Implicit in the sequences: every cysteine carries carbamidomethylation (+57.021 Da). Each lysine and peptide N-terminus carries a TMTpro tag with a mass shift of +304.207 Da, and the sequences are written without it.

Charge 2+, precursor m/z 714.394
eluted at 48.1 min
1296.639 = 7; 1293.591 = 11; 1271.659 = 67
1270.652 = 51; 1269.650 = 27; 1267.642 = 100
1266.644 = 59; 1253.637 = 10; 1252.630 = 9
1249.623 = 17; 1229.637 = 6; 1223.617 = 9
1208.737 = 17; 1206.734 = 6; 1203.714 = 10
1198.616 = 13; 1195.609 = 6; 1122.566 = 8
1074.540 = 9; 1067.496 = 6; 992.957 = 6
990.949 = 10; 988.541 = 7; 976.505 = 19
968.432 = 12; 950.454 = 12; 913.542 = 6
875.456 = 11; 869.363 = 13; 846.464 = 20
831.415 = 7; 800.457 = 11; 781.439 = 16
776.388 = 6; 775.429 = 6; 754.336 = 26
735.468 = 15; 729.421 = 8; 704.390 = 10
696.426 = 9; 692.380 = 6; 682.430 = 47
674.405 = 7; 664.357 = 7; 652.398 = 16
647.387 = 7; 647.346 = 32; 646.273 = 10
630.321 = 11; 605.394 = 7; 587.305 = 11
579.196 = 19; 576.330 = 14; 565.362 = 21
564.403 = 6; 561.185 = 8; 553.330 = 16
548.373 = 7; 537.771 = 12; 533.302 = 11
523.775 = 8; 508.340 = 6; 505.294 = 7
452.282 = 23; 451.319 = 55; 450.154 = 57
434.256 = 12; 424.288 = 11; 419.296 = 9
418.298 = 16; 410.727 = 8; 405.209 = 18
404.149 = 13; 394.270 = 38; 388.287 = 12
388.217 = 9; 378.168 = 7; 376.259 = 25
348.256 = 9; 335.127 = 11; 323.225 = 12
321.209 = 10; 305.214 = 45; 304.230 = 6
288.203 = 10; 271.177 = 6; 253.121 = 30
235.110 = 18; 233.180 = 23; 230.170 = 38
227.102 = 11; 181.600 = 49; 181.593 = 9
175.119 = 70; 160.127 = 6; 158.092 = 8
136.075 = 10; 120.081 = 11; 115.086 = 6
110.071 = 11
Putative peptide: FTVENGSTIR (very strong, 99%)
Mods: only the fixed ones
Monoisotopic mass: 1426.7741 Da
From protein: Kynurenine/alpha-aminoadipate aminotransferase, mitochondrial (Aadat, Q9WVM8)
Location: 53-62
Taxon: Mus musculus
Specificity: one end was not made by the enzyme
Stretches of unproven order: G6-T8
Matched peaks: imm(F) 120.081, y1-NH3 158.092, y1 175.119, y2-NH3 271.177, y2 288.203, tag ion 305.214, a1 424.288, b1 452.282, y5 533.302, b2 553.330, y6-NH3 630.321, y6 647.346, b3 652.398, y7 776.388, b4 781.439, y8 875.456, y9 976.505, b8-H2O 1122.566

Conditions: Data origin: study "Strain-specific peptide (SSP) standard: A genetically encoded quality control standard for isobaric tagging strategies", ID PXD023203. Sampled organism(s): Mus musculus. Mouse liver proteins digested with trypsin, peptides labelled with TMTpro 16-plex, pooled 1:1 across channels, C18 SPE; Orbitrap Eclipse LC-MS with hrMS2, SPS-MS3 or RTS-MS3 acquisition, with or without FAIMS. Experimental condition: material: liver; mixed channels: liver from 8 mouse strains (129S1/SvImJ, A/J, C57BL/6J, CAST/EiJ, NOD/ShiLtJ, NZO/HlLtJ, PWK/PhJ, WSB/EiJ). Protease used: trypsin. Which instrument and fragmentation? Orbitrap Eclipse and HCD.